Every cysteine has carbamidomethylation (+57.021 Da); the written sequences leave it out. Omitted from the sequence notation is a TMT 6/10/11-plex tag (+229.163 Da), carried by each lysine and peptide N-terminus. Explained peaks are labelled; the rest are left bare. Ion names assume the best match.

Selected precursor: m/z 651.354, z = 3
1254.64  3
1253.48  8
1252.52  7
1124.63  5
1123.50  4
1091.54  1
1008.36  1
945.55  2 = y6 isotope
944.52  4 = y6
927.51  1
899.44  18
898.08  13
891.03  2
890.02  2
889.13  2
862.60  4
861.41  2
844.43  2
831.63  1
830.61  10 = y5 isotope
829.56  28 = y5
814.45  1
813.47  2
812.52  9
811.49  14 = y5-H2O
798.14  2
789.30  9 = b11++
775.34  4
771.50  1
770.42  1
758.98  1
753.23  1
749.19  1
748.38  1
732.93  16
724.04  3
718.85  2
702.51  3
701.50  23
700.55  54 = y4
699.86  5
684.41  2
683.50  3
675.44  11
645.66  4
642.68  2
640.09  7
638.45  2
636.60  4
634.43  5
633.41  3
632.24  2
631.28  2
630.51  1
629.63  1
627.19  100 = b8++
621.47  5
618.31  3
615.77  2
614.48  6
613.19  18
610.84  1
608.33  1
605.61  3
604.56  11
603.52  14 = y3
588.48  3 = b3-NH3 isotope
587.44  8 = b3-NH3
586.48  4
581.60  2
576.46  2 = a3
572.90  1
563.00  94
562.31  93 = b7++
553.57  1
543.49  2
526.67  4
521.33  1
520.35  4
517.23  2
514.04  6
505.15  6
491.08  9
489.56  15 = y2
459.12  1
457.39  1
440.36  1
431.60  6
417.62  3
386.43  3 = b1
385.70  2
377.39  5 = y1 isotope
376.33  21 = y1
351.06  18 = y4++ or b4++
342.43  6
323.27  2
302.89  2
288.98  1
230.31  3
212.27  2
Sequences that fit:
- RAFPCFDEPNLK (confidence 99%)
PTMs: only the fixed ones | Formula: C83[13C]8H140N20[15N]2O23S | Bonds covered: 7 of 11 | Residues whose order the peaks leave open: A2-F6

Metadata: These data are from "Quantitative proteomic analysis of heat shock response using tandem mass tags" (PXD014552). Source organism: Saccharomyces cerevisiae. Conditions of this sample: run type: fraction series; method: TMT 2-plex, multinotch SPS-MS3, Orbitrap Fusion; fraction: super-fraction 7. Expect fragment mass errors of up to 0.5 m/z.